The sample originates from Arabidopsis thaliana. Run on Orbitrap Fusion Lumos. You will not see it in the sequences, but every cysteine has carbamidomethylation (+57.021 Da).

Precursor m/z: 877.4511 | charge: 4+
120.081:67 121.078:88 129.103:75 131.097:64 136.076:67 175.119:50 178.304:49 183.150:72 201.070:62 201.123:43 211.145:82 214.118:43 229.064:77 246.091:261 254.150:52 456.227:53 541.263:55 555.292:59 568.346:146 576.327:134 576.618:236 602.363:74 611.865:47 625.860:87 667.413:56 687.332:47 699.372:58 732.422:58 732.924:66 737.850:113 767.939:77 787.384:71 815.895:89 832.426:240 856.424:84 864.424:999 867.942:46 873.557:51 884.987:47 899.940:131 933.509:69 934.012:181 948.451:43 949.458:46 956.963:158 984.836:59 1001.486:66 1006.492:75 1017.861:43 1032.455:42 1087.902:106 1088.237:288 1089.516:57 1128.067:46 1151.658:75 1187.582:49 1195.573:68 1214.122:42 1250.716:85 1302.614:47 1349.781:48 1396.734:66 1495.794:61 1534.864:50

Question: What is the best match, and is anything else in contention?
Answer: MNPLVSLLHLYDVVNAPGVTADVSHM[+15.9949]DTGAVVR
How sure: near certain

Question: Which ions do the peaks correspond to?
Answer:
mz,ion
175.119,y1 +R
602.363,y6
864.424,y8 +M[+15.9949]D
1001.486,y9 +H
1187.582,y11 +VS
1302.614,y12 +D
687.332,y13++ +A
737.850,y14++ +T
787.384,y15++ +V
815.895,y16++ +G
576.618,y17+++ +P
899.940,y18++ +A
956.963,y19++ +N
1006.492,y20++ +V
984.836,y28+++
1017.861,y29+++ +V
1087.902,y31+++ +PL
246.091,b2 +MN
456.227,b4 +PL
555.292,b5 +V
1396.734,b12
1495.794,b13 +V
699.372,y7-H2O
867.942,y18-CH4SO++
948.451,y19-NH3++
229.064,b2-NH3
183.150,internal-PL-CO
201.123,internal-SL
211.145,internal-PL
214.118,internal-VN
254.150,internal-PGV
541.263,internal-PGVTAD
136.076,imm(Y)
1088.237,y31+++ isotope

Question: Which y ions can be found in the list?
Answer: y1, y6, y8, y9, y11, y12, y13, y14, y15, y16, y17, y18, y19, y20, y28, y29 and y31.

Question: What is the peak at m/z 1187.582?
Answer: Ion y11 is the peak at m/z 1187.582: the last 11 residues (VSHMDTGAVVR), charge 1+.

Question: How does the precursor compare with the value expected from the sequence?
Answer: m/z (calc) = 877.4497; error = +1.6 ppm.